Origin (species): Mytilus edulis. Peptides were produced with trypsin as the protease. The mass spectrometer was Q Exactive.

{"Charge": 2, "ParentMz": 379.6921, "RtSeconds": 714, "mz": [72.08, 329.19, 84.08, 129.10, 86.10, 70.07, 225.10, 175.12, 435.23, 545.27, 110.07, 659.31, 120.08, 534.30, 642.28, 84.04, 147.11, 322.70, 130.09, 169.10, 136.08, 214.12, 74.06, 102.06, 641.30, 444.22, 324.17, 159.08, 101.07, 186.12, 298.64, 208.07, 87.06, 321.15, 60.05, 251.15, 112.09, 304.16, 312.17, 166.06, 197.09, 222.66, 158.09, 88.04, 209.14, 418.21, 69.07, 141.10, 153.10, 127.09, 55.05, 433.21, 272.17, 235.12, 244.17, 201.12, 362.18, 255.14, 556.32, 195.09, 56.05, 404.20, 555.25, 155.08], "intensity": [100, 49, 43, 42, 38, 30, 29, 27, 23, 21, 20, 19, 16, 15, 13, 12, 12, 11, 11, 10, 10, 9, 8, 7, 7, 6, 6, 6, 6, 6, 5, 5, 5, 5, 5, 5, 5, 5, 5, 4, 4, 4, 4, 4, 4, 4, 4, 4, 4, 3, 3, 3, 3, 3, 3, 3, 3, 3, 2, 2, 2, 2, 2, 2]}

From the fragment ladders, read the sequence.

Charge 2+ and m/z 379.6921 put the neutral mass of the precursor at 757.370 Da.

The y ions, taken from the C-terminus, build up from water plus a proton (19.018):
y1 175.12: +156.10 = R
y2 272.17: +97.05 = P
y3 329.19: +57.02 = G
y4 444.22: +115.03 = D
y5 545.27: +101.05 = T
y6 659.31: +114.04 = N
The whole peptide (MH+) lies 99.07 above the last y ion, matching V

VNTDGPR is the matched peptide, and its calculated mass is 757.372 Da.

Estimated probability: 0.99
Fragment matches: 70.07 = imm. P | 72.08 = imm. V | 74.06 = imm. T | 87.06 = imm. N | 88.04 = imm. D | 112.09 = imm. R-NH3 | 127.09 = internal-GP-CO | 155.08 = internal-GP | 158.09 = y_1-NH3 | 175.12 = y_1 | 186.12 = a_2 | 197.09 = b_2-NH3 | 214.12 = b_2 | 255.14 = y_2-NH3 | 272.17 = y_2 | 312.17 = y_3-NH3 | 321.15 = y_6-H2O 2+ | 329.19 = y_3 | 444.22 = y_4 | 545.27 = y_5 | 641.30 = y_6-H2O | 642.28 = y_6-NH3 | 659.31 = y_6